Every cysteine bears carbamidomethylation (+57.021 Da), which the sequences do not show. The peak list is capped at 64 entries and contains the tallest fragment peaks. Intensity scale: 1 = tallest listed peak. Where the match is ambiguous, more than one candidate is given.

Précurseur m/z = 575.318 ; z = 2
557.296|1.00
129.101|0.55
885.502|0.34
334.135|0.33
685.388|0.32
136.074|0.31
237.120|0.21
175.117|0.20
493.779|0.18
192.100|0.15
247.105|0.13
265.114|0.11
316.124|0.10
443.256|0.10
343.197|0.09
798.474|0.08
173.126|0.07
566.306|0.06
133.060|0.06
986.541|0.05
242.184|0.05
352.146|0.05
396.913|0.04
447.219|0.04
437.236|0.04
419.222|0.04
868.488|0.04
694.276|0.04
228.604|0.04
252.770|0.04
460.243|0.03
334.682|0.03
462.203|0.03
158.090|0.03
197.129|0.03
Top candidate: YTSIKPLGDR (prob. 0.99)
Mods: none
Elemental formula: C51H84N14O16
Matched intensity: 76%
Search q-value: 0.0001
Protein: 20 kDa chaperonin, chloroplastic (CPN20, O65282)
Protein's organism: Arabidopsis thaliana
Observed mass: 1148.621 Da
Peak annotations: 175.12 = y1, 460.24 = y4, 557.30 = y5, 685.39 = y6, 343.20 = y6 2+, 798.47 = y7, 885.50 = y8, 443.26 = y8 2+, 986.54 = y9, 493.78 = y9 2+, 265.11 = b2, 352.15 = b3, 158.09 = y1-NH3, 334.68 = y6-NH3 2+, 868.49 = y8-NH3, 247.11 = b2-H2O, 334.14 = b3-H2O, 447.22 = b4-H2O, 237.12 = a2, 566.31 = precursor-H2O 2+, 242.18 = internal IK, 136.07 = immonium Y

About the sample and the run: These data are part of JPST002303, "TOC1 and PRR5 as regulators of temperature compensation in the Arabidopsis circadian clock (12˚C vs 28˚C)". Material from Arabidopsis thaliana was analysed. Digestion enzyme: trypsin. How were the spectra acquired? On Orbitrap Exploris 480, using HCD.